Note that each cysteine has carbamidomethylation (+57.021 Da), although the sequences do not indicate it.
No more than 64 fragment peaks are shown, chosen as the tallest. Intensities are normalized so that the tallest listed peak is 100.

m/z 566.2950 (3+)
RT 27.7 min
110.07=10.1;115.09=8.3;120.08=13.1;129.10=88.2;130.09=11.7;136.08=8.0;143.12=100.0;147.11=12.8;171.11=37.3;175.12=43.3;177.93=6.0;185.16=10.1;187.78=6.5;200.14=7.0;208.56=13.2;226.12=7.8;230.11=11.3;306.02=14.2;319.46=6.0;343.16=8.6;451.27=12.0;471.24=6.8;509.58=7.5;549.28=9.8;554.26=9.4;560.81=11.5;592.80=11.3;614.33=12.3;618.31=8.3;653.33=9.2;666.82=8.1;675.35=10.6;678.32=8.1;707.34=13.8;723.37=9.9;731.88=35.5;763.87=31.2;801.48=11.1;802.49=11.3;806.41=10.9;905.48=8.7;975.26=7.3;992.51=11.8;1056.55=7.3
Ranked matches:
* AVINDKSYKENIM[Oxidation]R: near certain, 99%
Formula: C72H121N21O24S | Calculated mass: 1695.8614 Da | Precursor mass error: +1.0 ppm | Matched intensity: 50% | Cleavages seen: 7 of 13 | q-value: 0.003 | Neutral mass: 1695.863 Da | Residues the ladder does not order: A1-V2, N4-D5, K6-Y8, N11-M13
Marked peaks: 143.12 a2, 175.12 y1, 171.11 b2, 731.88 y12-CH4SO++, 763.87 y12++, 707.34 y11++, 614.33 y5-CH4SO, 992.51 y8-CH4SO, 560.81 y9-CH4SO++, 592.80 y9++, 806.41 y6, 549.28 y4, 905.48 y7-CH4SO, 678.32 y5, 136.08 imm Y

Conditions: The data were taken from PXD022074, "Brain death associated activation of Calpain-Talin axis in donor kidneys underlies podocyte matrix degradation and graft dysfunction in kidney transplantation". The material is from Homo sapiens. Conditions of this sample: run type: fraction series; material: kidney cortex biopsy, pooled; fraction: gel slice 13. Proteolysis was carried out with trypsin. Spectra were acquired on Q Exactive HF.